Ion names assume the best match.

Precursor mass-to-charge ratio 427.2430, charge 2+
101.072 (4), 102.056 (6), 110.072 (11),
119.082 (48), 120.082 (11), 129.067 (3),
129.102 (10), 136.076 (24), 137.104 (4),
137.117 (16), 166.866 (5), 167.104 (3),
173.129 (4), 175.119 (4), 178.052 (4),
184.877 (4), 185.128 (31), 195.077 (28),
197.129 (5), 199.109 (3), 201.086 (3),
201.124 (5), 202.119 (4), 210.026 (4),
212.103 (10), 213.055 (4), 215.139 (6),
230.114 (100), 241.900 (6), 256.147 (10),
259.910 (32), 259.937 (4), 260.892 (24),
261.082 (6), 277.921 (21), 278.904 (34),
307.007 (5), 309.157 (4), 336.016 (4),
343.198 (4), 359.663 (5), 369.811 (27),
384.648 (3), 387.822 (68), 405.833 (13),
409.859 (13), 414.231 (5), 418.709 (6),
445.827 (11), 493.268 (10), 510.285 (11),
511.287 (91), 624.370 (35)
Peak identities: imm Q (101.072), y1 (185.128), a2 (202.119), b2-18 (212.103), b2 (230.114), y4(2+) (256.147), b3 (343.198), y3 (414.231), y4 (511.287), y5 (624.370)
Likeliest peptide: TQIPTQR(+10.01) 0.95
Modifications: a heavy SILAC label on R7
Formula: C29[13C]6H62N8[15N]4O12
Precursor neutral mass: 852.471 Da

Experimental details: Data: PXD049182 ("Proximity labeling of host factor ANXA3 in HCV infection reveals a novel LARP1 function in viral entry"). The study looks for host proteins near annexin A3 (ANXA3) in hepatitis C virus-infected hepatoma cells, using BioID2 proximity labeling with SILAC quantification. ANXA3-BioID2 or BioID2-only cells, HCV-infected or uninfected, were biotin-labeled. The enzyme used for digestion was trypsin. Fragmentation was carried out by HCD, with Q Exactive as the instrument.